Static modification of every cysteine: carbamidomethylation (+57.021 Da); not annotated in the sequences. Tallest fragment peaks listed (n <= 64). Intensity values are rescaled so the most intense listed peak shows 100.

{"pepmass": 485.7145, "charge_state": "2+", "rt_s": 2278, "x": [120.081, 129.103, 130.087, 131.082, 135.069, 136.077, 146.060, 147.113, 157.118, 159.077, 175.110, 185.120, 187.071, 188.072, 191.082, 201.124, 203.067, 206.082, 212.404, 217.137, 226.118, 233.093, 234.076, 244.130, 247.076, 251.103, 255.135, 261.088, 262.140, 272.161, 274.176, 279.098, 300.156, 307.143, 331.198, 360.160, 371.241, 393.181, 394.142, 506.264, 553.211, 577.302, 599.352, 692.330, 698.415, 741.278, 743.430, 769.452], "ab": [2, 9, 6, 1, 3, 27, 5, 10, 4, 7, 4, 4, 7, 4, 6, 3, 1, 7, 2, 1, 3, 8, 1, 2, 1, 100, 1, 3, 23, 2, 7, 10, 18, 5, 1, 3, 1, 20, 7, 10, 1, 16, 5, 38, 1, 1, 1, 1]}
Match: DYDALMDK
Probability correct: 0.99
Other candidates: none close
Chemical formula: C41H63N9O16S
Share of listed intensity explained: 76%
Bond coverage: 6 of 7
Protein match: Oligopeptide ABC transporter, periplasmic oligopeptide-binding protein (BruAb2_0685, Q577U2)
Protein's organism: Brucella abortus
Neutral mass: 969.414 Da
Order not fixed by the main ion series: D1-Y2
Matched peaks: 129.103 y1-H2O | 130.087 y1-NH3 | 136.077 imm. Y | 147.113 y1 | 159.077 int(DA-CO) | 187.071 int(DA) | 244.130 y2-H2O | 247.076 int(MD) | 251.103 a2 | 261.088 b2-H2O | 262.140 y2 | 279.098 b2 | 300.156 int(DAL) | 360.160 int(LMD) | 393.181 y3 | 506.264 y4 | 577.302 y5 | 692.330 y6

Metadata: The sample material stems from Brucella abortus. Cleavage enzyme: trypsin. The mass spectrometer was Q Exactive.